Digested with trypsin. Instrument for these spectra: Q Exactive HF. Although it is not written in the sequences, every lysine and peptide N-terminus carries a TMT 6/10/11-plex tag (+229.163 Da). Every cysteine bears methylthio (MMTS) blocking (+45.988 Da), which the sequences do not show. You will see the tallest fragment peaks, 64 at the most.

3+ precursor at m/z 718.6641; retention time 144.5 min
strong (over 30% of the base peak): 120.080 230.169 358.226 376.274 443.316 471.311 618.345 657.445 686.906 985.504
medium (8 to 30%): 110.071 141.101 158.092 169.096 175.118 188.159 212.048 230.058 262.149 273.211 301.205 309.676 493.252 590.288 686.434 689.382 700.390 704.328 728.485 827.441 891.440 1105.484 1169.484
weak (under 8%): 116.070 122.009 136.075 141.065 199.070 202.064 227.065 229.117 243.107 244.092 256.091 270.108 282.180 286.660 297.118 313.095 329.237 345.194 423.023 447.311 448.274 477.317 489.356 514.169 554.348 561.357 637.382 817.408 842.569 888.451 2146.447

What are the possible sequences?
AGIM[+15.9949]ASDCEPALNQAESR
Match confidence: 99%

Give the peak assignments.
* 141.101 = PA-CO internal
* 158.092 = y1-NH3
* 169.096 = PA internal
* 175.118 = y1
* 230.169 = tag ion
* 243.107 = NQ internal
* 262.149 = y2
* 273.211 = a1
* 282.180 = PAL internal
* 301.205 = b1
* 358.226 = b2
* 443.316 = a3
* 471.311 = b3
* 493.252 = y9(2+)
* 554.348 = b4-CH4SO
* 590.288 = y5
* 618.345 = b4
* 689.382 = b5
* 704.328 = y6
* 817.408 = y7
* 827.441 = b7-CH4SO
* 888.451 = y8
* 891.440 = b7
* 985.504 = y9
* 1105.484 = b9-CH4SO
* 1169.484 = b9

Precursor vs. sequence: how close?
Error -2.3 ppm vs. calculated m/z 718.6657.

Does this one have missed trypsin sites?
None present.

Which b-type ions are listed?
b1, b2, b3, b4, b5, b7 and b9.

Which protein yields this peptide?
Neurochondrin (Ncdn, Q9Z0E0, Mus musculus), residues 15 to 32; the same sequence is also encoded elsewhere (other genes: 1).